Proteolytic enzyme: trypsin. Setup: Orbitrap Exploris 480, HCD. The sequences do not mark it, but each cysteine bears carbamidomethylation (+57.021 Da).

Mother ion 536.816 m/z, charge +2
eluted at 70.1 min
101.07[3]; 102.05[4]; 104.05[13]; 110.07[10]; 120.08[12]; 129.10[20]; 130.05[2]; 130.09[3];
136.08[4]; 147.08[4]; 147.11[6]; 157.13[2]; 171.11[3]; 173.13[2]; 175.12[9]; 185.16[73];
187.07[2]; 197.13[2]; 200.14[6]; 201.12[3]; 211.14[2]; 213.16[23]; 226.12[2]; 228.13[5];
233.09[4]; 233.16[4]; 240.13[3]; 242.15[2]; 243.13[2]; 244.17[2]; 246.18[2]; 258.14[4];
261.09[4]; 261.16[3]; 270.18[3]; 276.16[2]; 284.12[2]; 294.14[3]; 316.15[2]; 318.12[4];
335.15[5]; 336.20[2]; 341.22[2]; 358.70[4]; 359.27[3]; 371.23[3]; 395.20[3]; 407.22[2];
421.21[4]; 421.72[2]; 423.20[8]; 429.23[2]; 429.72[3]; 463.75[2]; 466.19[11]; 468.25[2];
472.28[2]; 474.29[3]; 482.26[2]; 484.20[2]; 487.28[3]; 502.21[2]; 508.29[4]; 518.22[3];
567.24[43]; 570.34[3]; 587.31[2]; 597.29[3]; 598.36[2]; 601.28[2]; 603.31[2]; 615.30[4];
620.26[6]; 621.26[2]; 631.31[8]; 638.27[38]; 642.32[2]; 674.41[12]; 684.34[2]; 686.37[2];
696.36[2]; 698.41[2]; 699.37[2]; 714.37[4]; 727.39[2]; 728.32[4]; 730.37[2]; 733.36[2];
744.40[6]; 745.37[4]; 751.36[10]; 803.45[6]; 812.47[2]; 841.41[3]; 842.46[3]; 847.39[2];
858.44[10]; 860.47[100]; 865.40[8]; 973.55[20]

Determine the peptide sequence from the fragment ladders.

Precursor m/z 536.816, charge 2+, neutral mass 1071.617 Da.

y fragments, read from the C-terminus, starting with one water and one proton (19.018):
y1 147.11: +128.09 = K
y2 246.18: +99.07 = V
y3 359.27: +113.09 = L/I
y4 474.29: +115.02 = D
y6 674.41: +200.12 = possibly L/I + S, or T + V
y7 803.45: +129.04 = E
y8 860.47: +57.02 = G
y9 973.55: +113.08 = L/I
Remainder from the last y ion to MH+: 99.07 = V

b series, read from the N-terminus, starting from a proton (1.007):
b2 213.16: +212.15 = possibly L/I + V
b3 270.18: +57.02 = G
b ion 714.37: +444.19 = a gap, not read here
The whole peptide (MH+ - H2O) lies 340.24 above the last b ion, matching a gap, not read here

What the steps support is VLGE[200.12]DLVK; they leave the rest open. L = Leu or Ile.

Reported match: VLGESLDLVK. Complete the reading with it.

The gap of 200.12 is SL, calculated 200.116.
Peptide mass: 1071.618 Da (calculated).

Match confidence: 99%
Peaks accounted for:
- 102.05: imm(E)
- 129.10: y1-18
- 130.09: y1-17
- 147.11: y1
- 171.11: int. LG
- 173.13: int. SL-28
- 185.16: a2
- 187.07: int. GE
- 201.12: int. SL
- 213.16: b2
- 246.18: y2
- 270.18: b3
- 316.15: int. SLD
- 359.27: y3
- 429.23: int. SLDL
- 468.25: b5-18
- 474.29: y4
- 487.28: y9^2+
- 674.41: y6
- 686.37: a7
- 696.36: b7-18
- 714.37: b7
- 803.45: y7
- 842.46: y8-18
- 860.47: y8
- 973.55: y9
Likely co-fragmented peptide: MEKELINLATMCR (3+), giving y1 175.12, b2 261.09, y2 335.15, y3 466.19, y4 567.24, b5 631.31, y5 638.27, b6 744.40, y6 751.36, b7 858.44, y7 865.40